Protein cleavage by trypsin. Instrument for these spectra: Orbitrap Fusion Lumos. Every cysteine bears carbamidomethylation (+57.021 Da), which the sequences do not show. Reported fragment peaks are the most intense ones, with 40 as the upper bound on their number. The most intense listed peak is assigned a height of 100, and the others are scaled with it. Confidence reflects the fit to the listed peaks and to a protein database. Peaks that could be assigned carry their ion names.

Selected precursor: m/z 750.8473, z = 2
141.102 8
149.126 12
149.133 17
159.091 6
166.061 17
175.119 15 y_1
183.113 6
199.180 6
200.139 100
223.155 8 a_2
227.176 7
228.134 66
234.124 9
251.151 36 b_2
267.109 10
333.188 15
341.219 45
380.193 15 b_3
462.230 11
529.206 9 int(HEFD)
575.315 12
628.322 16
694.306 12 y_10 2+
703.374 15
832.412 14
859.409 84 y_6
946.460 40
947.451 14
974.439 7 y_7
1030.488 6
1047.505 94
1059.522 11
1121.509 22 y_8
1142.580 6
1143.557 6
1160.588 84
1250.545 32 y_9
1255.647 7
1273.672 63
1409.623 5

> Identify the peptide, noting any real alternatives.
#1 IHEFDPYFNYR	99%

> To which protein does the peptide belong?
Dolichyl-diphosphooligosaccharide--protein glycosyltransferase subunit STT3A (STT3A, P46977), residues 45 to 55.

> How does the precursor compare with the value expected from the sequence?
Error -2.2 ppm vs. calculated m/z 750.8490.

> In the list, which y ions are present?
y1, y6, y7, y8, y9 and y10.

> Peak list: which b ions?
b2 and b3.